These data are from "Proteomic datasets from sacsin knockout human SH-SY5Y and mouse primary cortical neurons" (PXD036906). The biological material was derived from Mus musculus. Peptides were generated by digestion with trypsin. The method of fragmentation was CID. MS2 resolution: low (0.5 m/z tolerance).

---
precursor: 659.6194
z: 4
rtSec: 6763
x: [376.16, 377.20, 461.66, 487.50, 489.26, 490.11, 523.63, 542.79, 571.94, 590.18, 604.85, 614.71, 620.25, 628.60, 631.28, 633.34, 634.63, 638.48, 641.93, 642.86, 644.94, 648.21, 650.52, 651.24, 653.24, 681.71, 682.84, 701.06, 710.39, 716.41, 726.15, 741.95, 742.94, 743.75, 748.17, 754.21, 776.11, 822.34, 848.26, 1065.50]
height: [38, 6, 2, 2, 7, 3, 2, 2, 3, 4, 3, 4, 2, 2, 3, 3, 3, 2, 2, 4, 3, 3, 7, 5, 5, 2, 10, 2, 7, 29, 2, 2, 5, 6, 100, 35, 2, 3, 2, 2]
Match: (+229.16)-VIFHPVFSVMVSASEDATIK(+229.16), secure, 99%
Mods: a TMT 6/10/11-plex tag on the N-terminus and a TMT 6/10/11-plex tag on K20
Precursor mass error: -0.5 ppm
Explained intensity: 19%
Bond coverage: 5 of 19
Protein match: Platelet-activating factor acetylhydrolase IB subunit beta (Pafah1b1, P63005)
Taxon: Mus musculus
Marked peaks:
  376.16 y1
  489.26 y2
  590.18 y3
  461.66 b6++
  822.34 b13++
  377.20 y1 M+1